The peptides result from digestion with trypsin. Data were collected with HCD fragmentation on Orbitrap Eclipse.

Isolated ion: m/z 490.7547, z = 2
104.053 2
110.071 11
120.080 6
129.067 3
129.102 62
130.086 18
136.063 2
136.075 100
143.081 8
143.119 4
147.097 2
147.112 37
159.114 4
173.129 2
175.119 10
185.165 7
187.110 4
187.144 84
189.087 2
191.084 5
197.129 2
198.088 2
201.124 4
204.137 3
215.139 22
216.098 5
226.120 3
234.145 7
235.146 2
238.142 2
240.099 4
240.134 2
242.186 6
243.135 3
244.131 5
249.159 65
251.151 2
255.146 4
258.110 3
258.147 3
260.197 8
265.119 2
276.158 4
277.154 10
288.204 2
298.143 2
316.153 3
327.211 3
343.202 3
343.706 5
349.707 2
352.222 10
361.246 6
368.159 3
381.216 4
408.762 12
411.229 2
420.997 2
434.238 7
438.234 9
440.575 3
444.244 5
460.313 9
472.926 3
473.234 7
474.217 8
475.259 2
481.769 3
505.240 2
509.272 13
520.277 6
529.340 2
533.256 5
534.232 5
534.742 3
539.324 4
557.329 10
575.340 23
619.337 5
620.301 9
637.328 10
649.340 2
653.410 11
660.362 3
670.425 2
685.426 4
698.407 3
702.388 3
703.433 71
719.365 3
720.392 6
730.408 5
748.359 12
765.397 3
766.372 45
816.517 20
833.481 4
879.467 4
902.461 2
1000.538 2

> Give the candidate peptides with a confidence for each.
TLEQAGFSK (prob. 99%)

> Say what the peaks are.
147.112 y_1, 234.145 y_2, 381.216 y_3, 438.234 y_4, 509.272 y_5, 637.328 y_6, 766.372 y_7, 215.139 b_2, 129.102 y_1-H2O, 130.086 y_1-NH3, 620.301 y_6-NH3, 748.359 y_7-H2O, 197.129 b_2-H2O, 187.144 a_2, 120.080 imm. F
Probable second peptide in the scan: YLKDVTLK, 2+, precursor 490.29. Ions: 260.197 y_2, 277.154 b_2, 361.246 y_3, 460.313 y_4, 520.277 b_4, 575.340 y_5, 703.433 y_6, 720.392 b_6, 816.517 y_7, 833.481 b_7